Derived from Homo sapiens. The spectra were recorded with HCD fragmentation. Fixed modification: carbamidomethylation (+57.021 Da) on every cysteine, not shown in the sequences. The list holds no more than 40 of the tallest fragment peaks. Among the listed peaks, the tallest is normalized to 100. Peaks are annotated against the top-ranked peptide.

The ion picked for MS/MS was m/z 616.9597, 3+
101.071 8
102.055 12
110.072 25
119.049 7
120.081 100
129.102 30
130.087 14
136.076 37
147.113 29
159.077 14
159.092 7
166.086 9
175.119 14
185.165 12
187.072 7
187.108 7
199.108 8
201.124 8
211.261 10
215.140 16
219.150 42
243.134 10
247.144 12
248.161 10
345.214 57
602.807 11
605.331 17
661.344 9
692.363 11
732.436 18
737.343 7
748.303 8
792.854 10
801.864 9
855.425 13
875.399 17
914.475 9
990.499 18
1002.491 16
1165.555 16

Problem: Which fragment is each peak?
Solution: y1+ +K = 147.113; y2+ +T = 248.161; y3+ +P = 345.214; y5+ +PY = 605.331; y6+ +S = 692.363; y7+ +Y = 855.425; y8+ +F = 1002.491; y9+ +Y = 1165.555; y12++ +GNH = 737.343; y13++ +E = 801.864; y14++ +F = 875.399; b2+ +VF = 247.144; y1-H2O+ = 129.102; y1-NH3+ = 130.087; a2+ = 219.150; int. EG-CO = 159.077; int. EG = 187.072; int. PT = 199.108; immonium E = 102.055; immonium H = 110.072; immonium F = 120.081; immonium Y = 136.076

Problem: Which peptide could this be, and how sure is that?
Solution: VFEGNHYFYSPYPTK
Confidence in the match: confident, 99%

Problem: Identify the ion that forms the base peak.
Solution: The ion at m/z 120.081 is immonium F, corresponding to the immonium ion of phenylalanine.

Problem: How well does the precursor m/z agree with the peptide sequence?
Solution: A theoretical m/z of 616.9579 puts the error at +2.9 ppm.

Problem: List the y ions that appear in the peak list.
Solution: y1, y2, y3, y5, y6, y7, y8, y9, y12, y13 and y14.